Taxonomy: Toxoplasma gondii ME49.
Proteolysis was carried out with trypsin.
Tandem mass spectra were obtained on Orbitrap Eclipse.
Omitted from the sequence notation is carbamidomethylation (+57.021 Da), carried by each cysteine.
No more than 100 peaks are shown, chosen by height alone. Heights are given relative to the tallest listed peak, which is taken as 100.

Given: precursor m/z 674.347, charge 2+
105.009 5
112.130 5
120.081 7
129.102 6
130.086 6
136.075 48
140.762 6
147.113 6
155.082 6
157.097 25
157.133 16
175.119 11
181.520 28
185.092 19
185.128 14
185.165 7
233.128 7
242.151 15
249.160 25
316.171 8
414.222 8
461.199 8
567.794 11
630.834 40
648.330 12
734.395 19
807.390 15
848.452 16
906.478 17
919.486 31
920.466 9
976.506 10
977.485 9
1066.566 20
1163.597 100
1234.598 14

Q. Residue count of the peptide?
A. Peptide length = 13 residues.

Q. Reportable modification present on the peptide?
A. No, there is none to report.

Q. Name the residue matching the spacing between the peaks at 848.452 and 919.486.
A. Subtraction gives 71.034, which matches the residue mass of alanine (A) (71.037).

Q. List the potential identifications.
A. SPPFASLSSVEAR
Assignment confidence: 0.99

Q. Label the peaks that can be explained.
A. 120.081 (imm. F) | 157.097 (a2) | 175.119 (y1) | 185.092 (b2) | 630.834 (y12^2) | 648.330 (y6) | 848.452 (y8) | 919.486 (y9) | 1066.566 (y10) | 1163.597 (y11)

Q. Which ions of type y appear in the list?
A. y1, y6, y8, y9, y10, y11 and y12.

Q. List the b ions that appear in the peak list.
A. b2.